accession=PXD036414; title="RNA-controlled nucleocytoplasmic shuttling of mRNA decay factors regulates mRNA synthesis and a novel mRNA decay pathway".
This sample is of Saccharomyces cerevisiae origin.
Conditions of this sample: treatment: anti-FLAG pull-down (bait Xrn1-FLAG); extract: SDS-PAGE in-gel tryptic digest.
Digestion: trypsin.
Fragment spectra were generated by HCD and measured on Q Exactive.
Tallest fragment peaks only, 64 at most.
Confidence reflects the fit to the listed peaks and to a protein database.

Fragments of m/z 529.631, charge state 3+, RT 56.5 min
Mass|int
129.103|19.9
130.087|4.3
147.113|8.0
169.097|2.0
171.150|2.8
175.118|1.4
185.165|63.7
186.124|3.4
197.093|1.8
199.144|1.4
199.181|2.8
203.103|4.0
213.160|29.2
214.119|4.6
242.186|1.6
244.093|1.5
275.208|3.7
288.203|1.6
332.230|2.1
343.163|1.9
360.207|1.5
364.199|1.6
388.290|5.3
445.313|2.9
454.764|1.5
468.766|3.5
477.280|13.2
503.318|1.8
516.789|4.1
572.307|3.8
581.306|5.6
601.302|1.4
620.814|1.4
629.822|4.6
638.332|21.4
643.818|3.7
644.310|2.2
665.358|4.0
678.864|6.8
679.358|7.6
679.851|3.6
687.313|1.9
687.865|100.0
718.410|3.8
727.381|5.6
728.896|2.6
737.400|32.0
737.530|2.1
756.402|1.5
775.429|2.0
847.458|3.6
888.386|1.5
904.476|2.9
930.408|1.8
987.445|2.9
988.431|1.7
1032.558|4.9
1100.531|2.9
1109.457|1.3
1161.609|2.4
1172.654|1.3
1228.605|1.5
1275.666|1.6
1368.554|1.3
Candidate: IVVNEK[+57.0215]ESQDLKK (45%) / IVVNEKE[+57.0215]SQDLKK (25%) / something unlisted (30%)
The peaks do not settle the modification site.
Fragment matches (first sequence): 129.10 is y1-H2O+, 130.09 is y1-NH3+, 147.11 is y1+, 171.15 is int(VV-CO), 185.17 is a2+, 186.12 is int(VN-CO), 199.14 is int(VV), 213.16 is b2+, 214.12 is int(VN), 242.19 is int(LK), 244.09 is int(NE), 275.21 is y2+, 343.16 is int(VNE), 388.29 is y3+, 503.32 is y4+, 516.79 is y8++, 572.31 is y9-H2O++, 581.31 is y9++, 629.82 is y10-NH3++, 638.33 is y10++, 678.86 is y11-H2O++, 679.36 is y11-NH3++, 687.87 is y11++, 718.41 is y6+, 737.40 is y12++, 847.46 is y7+, 1032.56 is y8+, 1161.61 is y9+, 1275.67 is y10+